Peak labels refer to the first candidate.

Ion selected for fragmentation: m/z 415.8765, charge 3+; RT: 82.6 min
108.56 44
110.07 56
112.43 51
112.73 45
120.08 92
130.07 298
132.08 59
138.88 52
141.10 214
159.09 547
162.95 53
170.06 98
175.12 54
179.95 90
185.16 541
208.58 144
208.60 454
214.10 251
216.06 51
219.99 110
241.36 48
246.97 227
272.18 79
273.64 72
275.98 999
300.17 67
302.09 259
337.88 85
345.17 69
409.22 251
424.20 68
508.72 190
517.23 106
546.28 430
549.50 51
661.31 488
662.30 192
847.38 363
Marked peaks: y(1) = 175.12 | y(3) = 409.22 | y(4) = 546.28 | y(4)²⁺ = 273.64 | y(5) = 661.31 | y(6) = 847.38 | y(6)²⁺ = 424.20 | y(7)²⁺ = 517.23 | y(7)-NH3²⁺ = 508.72 | a(2) = 185.16 | int(LW-CO) = 272.18 | int(LW) = 300.17 | Imm-H = 110.07 | Imm-F = 120.08 | Imm-W = 159.09
Candidate peptides:
1. VLWWDHSFR | very strong, 99%
Modifications: none | Molecular formula: C61H80N16O13 | Monoisotopic mass: 1244.6091 Da | Intensity explained: 46% | Bonds covered: 6 of 8 | Neutral mass: 1244.608 Da

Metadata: The origin of the sample is Arabidopsis thaliana. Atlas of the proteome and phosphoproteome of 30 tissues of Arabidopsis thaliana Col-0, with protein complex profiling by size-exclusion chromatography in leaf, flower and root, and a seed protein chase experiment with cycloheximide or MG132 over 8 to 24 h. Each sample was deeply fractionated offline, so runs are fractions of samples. Sample conditions: strain: Columbia-0; genotype: wild type. The enzyme used for digestion was trypsin. Note that the data were acquired on Q Exactive HF with HCD fragmentation.